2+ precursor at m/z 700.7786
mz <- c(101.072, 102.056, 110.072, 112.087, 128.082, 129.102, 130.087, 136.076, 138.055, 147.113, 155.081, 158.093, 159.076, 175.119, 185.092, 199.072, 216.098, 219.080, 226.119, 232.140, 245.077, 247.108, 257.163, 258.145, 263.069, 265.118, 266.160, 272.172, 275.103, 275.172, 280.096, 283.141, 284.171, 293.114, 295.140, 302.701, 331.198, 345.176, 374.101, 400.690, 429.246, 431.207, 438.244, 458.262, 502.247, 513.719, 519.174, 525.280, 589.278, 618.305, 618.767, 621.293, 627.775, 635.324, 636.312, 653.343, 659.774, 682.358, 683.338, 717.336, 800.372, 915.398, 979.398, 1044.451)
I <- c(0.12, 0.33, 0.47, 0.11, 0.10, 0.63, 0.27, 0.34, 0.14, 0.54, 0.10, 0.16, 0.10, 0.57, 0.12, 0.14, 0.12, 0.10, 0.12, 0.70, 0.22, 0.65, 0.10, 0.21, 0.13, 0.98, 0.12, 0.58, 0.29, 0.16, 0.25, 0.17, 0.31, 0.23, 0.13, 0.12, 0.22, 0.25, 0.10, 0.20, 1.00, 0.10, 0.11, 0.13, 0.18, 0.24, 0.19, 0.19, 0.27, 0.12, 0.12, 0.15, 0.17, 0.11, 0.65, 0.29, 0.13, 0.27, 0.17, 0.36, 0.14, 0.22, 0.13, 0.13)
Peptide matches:
- EYEDM[Oxidation]GASAM[Oxidation]HK - high
Mods: oxidation on M5 and oxidation on M10; Precursor error: +3.0 ppm; Matched intensity: 40%; Bonds covered: 8 of 11; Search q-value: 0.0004; Source protein: Actin (arp-1, Q9NA98); Protein positions: 360-371; Precursor neutral mass: 1399.543 Da; Residues the ladder does not order: E1-Y2, D4-M5, G6-A7
What each peak is: {"a2": 265.118, "y1-H2O": 129.102, "y1": 147.113, "imm(H)": 110.072, "y7": 717.336, "imm(Y)": 136.076, "a1": 102.056, "y2": 284.171, "b2-H2O": 275.103, "y5": 589.278, "y1-NH3": 130.087, "b2": 293.114, "y9-CH4SO": 915.398, "y5-CH4SO": 525.280, "b4-H2O": 519.174, "y4": 502.247, "y8-CH4SO": 800.372, "y9": 979.398, "internal GAS": 216.098, "y2-H2O": 266.160, "y4-CH4SO": 438.244, "y3": 431.207}

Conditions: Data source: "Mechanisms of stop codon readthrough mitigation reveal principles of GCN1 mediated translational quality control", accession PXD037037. Organisms in this study: Caenorhabditis elegans and Homo sapiens. The proteins had been digested by trypsin. The peptide ions were fragmented by HCD; the mass spectrometer was Q Exactive HF.